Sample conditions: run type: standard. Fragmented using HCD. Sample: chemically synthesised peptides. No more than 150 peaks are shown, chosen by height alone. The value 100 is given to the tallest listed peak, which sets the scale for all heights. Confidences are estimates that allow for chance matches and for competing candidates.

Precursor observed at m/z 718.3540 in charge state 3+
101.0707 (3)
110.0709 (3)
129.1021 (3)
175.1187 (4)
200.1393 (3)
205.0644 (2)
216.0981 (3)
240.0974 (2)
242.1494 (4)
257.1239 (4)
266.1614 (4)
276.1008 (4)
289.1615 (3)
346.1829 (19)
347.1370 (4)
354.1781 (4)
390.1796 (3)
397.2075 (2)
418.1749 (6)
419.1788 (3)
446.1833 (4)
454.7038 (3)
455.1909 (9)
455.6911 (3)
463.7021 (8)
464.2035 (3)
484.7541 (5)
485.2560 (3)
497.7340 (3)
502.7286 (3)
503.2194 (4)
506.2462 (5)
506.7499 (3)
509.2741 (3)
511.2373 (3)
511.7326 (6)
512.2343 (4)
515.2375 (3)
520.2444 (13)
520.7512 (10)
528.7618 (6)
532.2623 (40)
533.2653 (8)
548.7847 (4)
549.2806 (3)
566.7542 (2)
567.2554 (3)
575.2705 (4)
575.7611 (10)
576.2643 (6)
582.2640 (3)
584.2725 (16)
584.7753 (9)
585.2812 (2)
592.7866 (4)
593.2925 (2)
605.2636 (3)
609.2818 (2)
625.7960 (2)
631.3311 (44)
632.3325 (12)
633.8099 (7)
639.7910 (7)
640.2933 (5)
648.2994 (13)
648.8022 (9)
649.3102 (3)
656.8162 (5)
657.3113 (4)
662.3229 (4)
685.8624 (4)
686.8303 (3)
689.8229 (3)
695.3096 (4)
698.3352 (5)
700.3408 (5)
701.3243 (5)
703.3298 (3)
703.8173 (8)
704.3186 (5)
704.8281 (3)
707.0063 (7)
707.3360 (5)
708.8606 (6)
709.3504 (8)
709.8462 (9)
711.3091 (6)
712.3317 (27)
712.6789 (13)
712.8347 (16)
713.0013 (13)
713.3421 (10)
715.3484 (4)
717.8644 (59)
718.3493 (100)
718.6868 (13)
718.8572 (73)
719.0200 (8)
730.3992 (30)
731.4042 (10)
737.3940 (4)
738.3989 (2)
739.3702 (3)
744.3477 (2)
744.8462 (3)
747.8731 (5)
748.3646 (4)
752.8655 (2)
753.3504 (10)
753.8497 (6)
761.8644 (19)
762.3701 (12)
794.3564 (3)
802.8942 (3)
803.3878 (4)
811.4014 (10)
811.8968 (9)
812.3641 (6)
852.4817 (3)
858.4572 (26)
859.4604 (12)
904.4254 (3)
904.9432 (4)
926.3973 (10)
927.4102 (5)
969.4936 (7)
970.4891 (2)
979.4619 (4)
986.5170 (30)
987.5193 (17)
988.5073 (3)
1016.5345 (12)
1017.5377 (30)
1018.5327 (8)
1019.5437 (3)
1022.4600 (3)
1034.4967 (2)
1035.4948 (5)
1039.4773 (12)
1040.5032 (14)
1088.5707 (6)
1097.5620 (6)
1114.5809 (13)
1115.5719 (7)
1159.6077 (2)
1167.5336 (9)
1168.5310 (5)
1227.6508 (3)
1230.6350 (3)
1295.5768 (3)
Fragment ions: {"175.1187": "y1", "289.1615": "y2", "346.1829": "y3", "532.2623": "y4", "631.3311": "y5", "730.3992": "y6", "858.4572": "y7", "986.5170": "y8", "1114.5809": "y9", "1227.6508": "y10", "266.1614": "b2", "582.2640": "b5", "711.3091": "b6", "926.3973": "b8", "463.7021": "b8++", "1039.4773": "b9", "520.2444": "b9++", "1167.5336": "b10", "584.2725": "b10++", "648.2994": "b11++", "712.3317": "b12++", "761.8644": "b13++", "811.4014": "b14++", "515.2375": "y4-NH3", "969.4936": "y8-NH3", "455.1909": "b8-NH3++", "1022.4600": "b9-NH3", "511.2373": "b9-H2O++", "511.7326": "b9-NH3++", "575.2705": "b10-H2O++", "575.7611": "b10-NH3++", "639.7910": "b11-NH3++", "703.3298": "b12-H2O++", "703.8173": "b12-NH3++", "752.8655": "b13-H2O++", "753.3504": "b13-NH3++", "802.8942": "b14-NH3++", "712.6789": "prec-NH3+++", "718.3493": "prec+++", "216.0981": "int(TN)", "242.1494": "int(LQ)", "257.1239": "int(QQ)", "101.0707": "Imm-Q", "110.0709": "Imm-H", "455.6911": "b8-NH3++ isotope", "464.2035": "b8++ isotope", "512.2343": "b9-NH3++ isotope", "520.7512": "b9++ isotope", "533.2653": "y4 isotope", "576.2643": "b10-NH3++ isotope", "584.7753": "b10++ isotope", "585.2812": "b10++ 2nd isotope", "632.3325": "y5 isotope", "640.2933": "b11-NH3++ isotope", "648.8022": "b11++ isotope", "704.3186": "b12-NH3++ isotope", "712.8347": "b12++ isotope", "713.3421": "b12++ 2nd isotope", "718.6868": "prec+++ isotope", "719.0200": "prec+++ 2nd isotope", "731.4042": "y6 isotope", "753.8497": "b13-NH3++ isotope", "762.3701": "b13++ isotope", "811.8968": "b14++ isotope", "859.4604": "y7 isotope", "970.4891": "y8-NH3 isotope", "987.5193": "y8 isotope", "1168.5310": "b10 isotope"}
Putative peptide: HKSDNETNLQQQVVWGNR
Certainty: firm
Also possible: none found
Modifications: none
Formula: C90H141N31O31
Calculated monoisotopic mass: 2152.0410 Da
Precursor error: -0.4 ppm
Explained intensity: 60%